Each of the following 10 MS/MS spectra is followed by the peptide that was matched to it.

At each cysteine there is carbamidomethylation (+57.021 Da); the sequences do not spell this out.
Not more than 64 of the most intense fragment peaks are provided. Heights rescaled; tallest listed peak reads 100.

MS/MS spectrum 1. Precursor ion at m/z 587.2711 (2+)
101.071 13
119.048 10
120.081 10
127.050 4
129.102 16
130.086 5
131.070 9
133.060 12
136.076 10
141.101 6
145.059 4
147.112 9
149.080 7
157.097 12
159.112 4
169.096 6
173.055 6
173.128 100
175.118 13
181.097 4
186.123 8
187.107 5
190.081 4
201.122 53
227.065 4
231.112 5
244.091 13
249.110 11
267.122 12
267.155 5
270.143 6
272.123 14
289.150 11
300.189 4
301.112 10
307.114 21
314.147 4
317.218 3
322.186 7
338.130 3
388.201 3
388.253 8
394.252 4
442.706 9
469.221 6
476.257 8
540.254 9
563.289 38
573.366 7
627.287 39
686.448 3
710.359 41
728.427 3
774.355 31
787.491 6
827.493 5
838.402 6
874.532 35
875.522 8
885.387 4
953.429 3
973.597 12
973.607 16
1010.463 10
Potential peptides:
1. VGDQFSAM[Oxidation]FR - 99%
Theoretical neutral mass: 1172.5284 Da; Mass error: -0.7 ppm; Cleavages seen: 8 of 9
Annotated peaks:
710.36,y_6-CH4SO
627.29,y_5
563.29,y_5-CH4SO
774.36,y_6
129.10,a_2
272.12,b_3
175.12,y_1
101.07,immonium Q
157.10,b_2
301.11,int(GDQ)
1010.46,y_9-CH4SO
120.08,immonium F
540.25,y_4
442.71,y_7-H2O++
476.26,y_4-CH4SO
322.19,y_2
469.22,y_3
885.39,y_7-NH3
314.15,y_5++

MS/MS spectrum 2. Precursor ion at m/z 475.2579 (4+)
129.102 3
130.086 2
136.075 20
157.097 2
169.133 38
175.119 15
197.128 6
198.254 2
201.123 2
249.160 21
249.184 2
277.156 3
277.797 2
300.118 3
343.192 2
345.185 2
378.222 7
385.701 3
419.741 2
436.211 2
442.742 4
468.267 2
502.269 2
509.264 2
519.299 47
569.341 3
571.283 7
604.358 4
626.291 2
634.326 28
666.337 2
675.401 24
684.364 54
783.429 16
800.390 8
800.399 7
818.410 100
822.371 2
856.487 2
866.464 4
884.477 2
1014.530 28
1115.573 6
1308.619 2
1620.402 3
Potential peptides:
1. IGRIEDVTPVPSDSTRR - 99%
Theoretical neutral mass: 1897.0017 Da; Mass error: +0.4 ppm; Cleavages seen: 8 of 16
Annotated peaks:
818.41,y_7
684.36,b_6
519.30,y_4
169.13,int(PV-CO)
1014.53,y_9
634.33,y_5
783.43,b_7
175.12,y_1
800.40,y_7-H2O
197.13,int(PV)
1115.57,y_10
866.46,b_8-H2O
442.74,b_8++
300.12,int(PSD)
569.34,b_5
884.48,b_8
856.49,a_8
502.27,y_4-NH3
345.19,int(STR)
201.12,int(VT)

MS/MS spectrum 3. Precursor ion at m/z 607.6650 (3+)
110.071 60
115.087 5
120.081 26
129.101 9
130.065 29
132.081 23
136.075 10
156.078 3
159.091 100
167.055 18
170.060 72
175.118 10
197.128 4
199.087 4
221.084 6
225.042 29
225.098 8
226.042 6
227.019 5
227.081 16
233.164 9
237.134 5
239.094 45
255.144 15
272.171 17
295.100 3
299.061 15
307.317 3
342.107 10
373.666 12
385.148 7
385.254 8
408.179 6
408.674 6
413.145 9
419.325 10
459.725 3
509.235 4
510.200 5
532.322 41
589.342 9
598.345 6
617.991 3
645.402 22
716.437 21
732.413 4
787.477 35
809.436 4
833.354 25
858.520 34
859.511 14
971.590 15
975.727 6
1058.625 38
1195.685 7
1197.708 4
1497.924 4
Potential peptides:
1. WGDAPVHSIAAALFLPR - 99%
Theoretical neutral mass: 1819.9733 Da; Mass error: -0.1 ppm; Cleavages seen: 11 of 16
Annotated peaks:
159.09,immonium W
110.07,immonium H
532.32,y_4
1058.63,y_10
787.48,y_7
858.52,y_8
120.08,immonium F
645.40,y_5
716.44,y_6
272.17,y_2
255.14,y_2-NH3
971.59,y_9
175.12,y_1
589.34,y_11-H2O++
225.10,int(HS)
385.25,y_3
1195.69,y_11
598.35,y_11++
237.13,int(VH)
809.44,y_16-NH3++
197.13,int(PV)

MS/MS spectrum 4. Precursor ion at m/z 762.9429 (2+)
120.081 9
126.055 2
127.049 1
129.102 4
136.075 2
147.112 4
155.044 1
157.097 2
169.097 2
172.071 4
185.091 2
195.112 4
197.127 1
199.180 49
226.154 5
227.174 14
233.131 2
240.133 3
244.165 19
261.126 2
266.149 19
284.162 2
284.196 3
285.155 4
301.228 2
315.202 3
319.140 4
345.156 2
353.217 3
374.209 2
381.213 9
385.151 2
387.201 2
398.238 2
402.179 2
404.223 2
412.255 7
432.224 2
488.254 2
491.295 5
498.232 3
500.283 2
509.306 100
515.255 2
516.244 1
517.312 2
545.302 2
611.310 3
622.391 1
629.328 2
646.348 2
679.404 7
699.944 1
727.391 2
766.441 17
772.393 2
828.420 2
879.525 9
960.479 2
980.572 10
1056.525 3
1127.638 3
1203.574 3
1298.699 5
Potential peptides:
1. LIGNFTLSGIPPAPK - 99%
Theoretical neutral mass: 1523.8712 Da; Mass error: +0.1 ppm; Cleavages seen: 13 of 14
Annotated peaks:
509.31,y_5
199.18,a_2
244.17,y_2
266.15,int(PPA)
766.44,y_8
227.17,b_2
980.57,y_10
879.53,y_9
381.21,b_4-NH3
120.08,immonium F
412.26,y_4
679.40,y_7
1298.70,y_13
226.15,y_2-H2O
319.14,int(GNF)
172.07,int(GN)
285.16,int(IGN)
195.11,int(PP)
129.10,y_1-H2O
147.11,y_1
284.20,b_3
1127.64,y_11
315.20,y_3
398.24,b_4
432.22,int(IGNF)
545.30,b_5
169.10,int(PA)
517.31,a_5
646.35,b_6
629.33,b_6-NH3
622.39,y_6

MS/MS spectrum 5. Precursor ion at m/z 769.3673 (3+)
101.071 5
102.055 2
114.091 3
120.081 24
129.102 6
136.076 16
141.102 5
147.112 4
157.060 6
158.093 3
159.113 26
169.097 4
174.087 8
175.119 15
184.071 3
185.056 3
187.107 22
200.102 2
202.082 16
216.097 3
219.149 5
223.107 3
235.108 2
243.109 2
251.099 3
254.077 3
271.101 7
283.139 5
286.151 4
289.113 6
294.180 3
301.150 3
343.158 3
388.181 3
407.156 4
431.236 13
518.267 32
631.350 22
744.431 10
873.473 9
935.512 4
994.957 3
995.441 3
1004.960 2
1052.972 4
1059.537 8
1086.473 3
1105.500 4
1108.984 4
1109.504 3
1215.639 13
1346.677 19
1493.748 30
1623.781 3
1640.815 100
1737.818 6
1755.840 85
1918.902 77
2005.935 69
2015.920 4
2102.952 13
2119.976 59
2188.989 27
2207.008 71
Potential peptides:
1. VSNSYDFFMRGEEILSGAQR - 99%
Theoretical neutral mass: 2305.0797 Da; Mass error: +0.1 ppm; Cleavages seen: 16 of 19
Annotated peaks:
1640.82,y_14
1755.84,y_15
1918.90,y_16
2207.01,y_19
2005.94,y_17
2119.98,y_18
518.27,y_5
1493.75,y_13
2188.99,y_19-H2O
159.11,a_2
120.08,immonium F
631.35,y_6
187.11,b_2
1346.68,y_12
202.08,int(SN)
136.08,immonium Y
175.12,y_1
431.24,y_4
2102.95,y_18-NH3
1215.64,y_11
744.43,y_7
873.47,y_8
1059.54,y_10
174.09,int(SN-CO)
271.10,int(SNS-H2O)
1737.82,y_15-H2O
289.11,int(SNS)
101.07,immonium Q
283.14,b_3-H2O
286.15,y_2-NH3
169.10,b_2-H2O
223.11,int(SY-CO)
216.10,int(SGA)
1623.78,y_14-NH3
388.18,b_4
184.07,int(SN-H2O)
994.96,y_17-NH3++
301.15,b_3
158.09,y_1-NH3
251.10,int(SY)
102.06,immonium E
200.10,int(AQ)

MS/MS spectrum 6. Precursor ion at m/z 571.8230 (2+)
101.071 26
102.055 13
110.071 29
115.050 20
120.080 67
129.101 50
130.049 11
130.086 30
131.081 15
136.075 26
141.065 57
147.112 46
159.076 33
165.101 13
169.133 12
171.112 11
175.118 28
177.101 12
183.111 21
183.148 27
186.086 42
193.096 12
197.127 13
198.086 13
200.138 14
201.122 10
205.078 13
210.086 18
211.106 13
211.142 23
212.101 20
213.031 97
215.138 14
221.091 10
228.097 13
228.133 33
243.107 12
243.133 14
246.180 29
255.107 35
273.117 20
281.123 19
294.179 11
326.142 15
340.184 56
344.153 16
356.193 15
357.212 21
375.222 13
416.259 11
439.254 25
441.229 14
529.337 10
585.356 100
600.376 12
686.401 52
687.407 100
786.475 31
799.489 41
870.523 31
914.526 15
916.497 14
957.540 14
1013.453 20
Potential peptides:
1. GGASALTPLEVK - 99%
Theoretical neutral mass: 1141.6343 Da; Mass error: -2.5 ppm; Cleavages seen: 9 of 11
Annotated peaks:
585.36,y_5
340.18,int(PLE)
686.40,y_6
129.10,y_1-H2O
147.11,y_1
186.09,b_3
799.49,y_7
255.11,b_4-H2O
870.52,y_8
130.09,y_1-NH3
246.18,y_2
439.25,int(PLEV)
357.21,y_3-H2O
273.12,b_4
115.05,b_2
344.15,b_5
326.14,b_5-H2O
441.23,int(TPLE)
102.06,immonium E
375.22,y_3

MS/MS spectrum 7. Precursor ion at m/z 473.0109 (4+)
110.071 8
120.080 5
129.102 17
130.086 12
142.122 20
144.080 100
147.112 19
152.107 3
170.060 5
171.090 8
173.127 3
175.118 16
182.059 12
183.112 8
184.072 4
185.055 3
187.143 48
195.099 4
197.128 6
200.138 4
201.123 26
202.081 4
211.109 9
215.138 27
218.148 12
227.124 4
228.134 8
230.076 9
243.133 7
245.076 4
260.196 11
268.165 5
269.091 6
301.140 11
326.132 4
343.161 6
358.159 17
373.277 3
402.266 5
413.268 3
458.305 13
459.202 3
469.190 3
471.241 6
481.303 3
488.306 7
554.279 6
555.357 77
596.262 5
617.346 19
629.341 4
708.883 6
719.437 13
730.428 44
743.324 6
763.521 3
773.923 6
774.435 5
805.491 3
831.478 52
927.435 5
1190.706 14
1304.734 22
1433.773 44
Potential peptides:
1. LNDIEDVERHLPGLLR - 99%
Theoretical neutral mass: 1888.0167 Da; Mass error: -1.1 ppm; Cleavages seen: 9 of 15
Annotated peaks:
555.36,y_5
1433.77,y_12
1304.73,y_11
358.16,int(DIE)
175.12,y_1
458.31,y_4
211.11,b_2-NH3
228.13,b_2
110.07,immonium H
708.88,y_12-NH3++
343.16,b_3
773.92,y_13++
268.17,int(LPG)
200.14,a_2
326.13,b_3-NH3
481.30,y_8++
805.49,y_7

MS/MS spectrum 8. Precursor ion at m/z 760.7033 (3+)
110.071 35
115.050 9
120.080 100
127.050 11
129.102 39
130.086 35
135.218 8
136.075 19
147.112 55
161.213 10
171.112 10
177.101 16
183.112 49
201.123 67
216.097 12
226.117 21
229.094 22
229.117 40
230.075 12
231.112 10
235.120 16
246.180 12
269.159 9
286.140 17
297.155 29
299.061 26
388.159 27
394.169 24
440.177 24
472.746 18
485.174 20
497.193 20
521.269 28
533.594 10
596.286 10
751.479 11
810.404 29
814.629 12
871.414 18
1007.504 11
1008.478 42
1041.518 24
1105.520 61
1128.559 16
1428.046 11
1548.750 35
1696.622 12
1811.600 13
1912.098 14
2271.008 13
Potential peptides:
1. LDGGNGFAGSVISPHYDSM[Oxidation]LVK - 90%
Theoretical neutral mass: 2279.0892 Da; Mass error: -0.5 ppm; Cleavages seen: 9 of 21
Annotated peaks:
120.08,immonium F
201.12,a_2
1105.52,y_9
147.11,y_1
1008.48,y_8
229.12,b_2
129.10,y_1-H2O
130.09,y_1-NH3
1548.75,y_14
110.07,immonium H
810.40,y_15++
440.18,b_5-NH3
229.09,int(GGN)
497.19,b_6-NH3
136.08,immonium Y
871.41,y_7
286.14,b_3
235.12,int(PH)
1128.56,y_10-CH4SO
216.10,int(AGS)
230.08,int(DGG)
246.18,y_2
115.05,int(GG)

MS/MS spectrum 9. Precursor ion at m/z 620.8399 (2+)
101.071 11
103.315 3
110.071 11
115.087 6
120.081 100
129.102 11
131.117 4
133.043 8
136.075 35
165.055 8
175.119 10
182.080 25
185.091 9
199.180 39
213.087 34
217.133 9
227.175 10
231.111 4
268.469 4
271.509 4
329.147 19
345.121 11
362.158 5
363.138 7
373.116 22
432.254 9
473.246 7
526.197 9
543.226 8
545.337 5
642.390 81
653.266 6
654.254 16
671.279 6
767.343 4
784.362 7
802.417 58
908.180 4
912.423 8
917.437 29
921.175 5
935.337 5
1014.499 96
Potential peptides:
1. ILPDCPISGLR - 99%
Theoretical neutral mass: 1239.6645 Da; Mass error: +0.6 ppm; Cleavages seen: 7 of 10
Annotated peaks:
1014.50,y_9
642.39,y_6
802.42,y_7
199.18,a_2
213.09,int(PD)
917.44,y_8
373.12,int(PDC)
175.12,y_1
227.18,b_2
185.09,int(PD-CO)
432.25,y_4
133.04,immonium C(cam)
545.34,y_5

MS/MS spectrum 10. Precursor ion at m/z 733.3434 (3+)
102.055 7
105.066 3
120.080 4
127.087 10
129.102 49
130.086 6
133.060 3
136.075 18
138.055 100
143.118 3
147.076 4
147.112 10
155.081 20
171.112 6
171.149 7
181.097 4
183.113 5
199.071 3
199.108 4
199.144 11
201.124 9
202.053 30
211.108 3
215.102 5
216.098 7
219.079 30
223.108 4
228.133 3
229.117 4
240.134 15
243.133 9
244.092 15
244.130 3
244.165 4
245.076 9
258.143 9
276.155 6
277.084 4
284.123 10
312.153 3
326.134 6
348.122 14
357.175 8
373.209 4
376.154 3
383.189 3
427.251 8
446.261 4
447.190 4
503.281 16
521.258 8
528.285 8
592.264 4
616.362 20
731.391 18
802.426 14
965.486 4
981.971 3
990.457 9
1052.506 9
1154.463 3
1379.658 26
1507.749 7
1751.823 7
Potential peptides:
1. AM[Oxidation]EVDEKPTESYADIGGLEK - 99%
Theoretical neutral mass: 2197.0096 Da; Mass error: -0.6 ppm; Cleavages seen: 14 of 19
Annotated peaks:
129.10,y_1-H2O
219.08,b_2
1379.66,y_13
155.08,b_2-CH4SO
616.36,y_6
136.08,immonium Y
731.39,y_7
503.28,y_5
802.43,y_8
348.12,b_3
284.12,b_3-CH4SO
147.11,y_1
258.14,y_2-H2O
1052.51,y_10
990.46,y_18++
357.18,int(ADIG)
102.06,immonium E
1507.75,y_14
1751.82,y_16
276.16,y_2
130.09,y_1-NH3
446.26,y_4
965.49,y_9
447.19,b_4
228.13,int(IGG)
981.97,y_18-NH3++
383.19,b_4-CH4SO
376.15,int(M[Oxidation]EV)

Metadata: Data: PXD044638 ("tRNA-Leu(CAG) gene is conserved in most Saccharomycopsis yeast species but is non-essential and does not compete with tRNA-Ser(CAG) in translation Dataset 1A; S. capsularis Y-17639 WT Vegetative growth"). Taxonomy: Saccharomycopsis capsularis. Cells scraped from plates, lysed and digested with LysC/trypsin using Preomics iST kit, with or without iST column fractionation; C18 nanoLC (60 or 180 min gradient) on Q Exactive, data-dependent top-12 HCD. Proteolysis: trypsin. MS/MS acquired on Q Exactive. Fragments with a clear isotope pattern were recalculated as singly charged ions.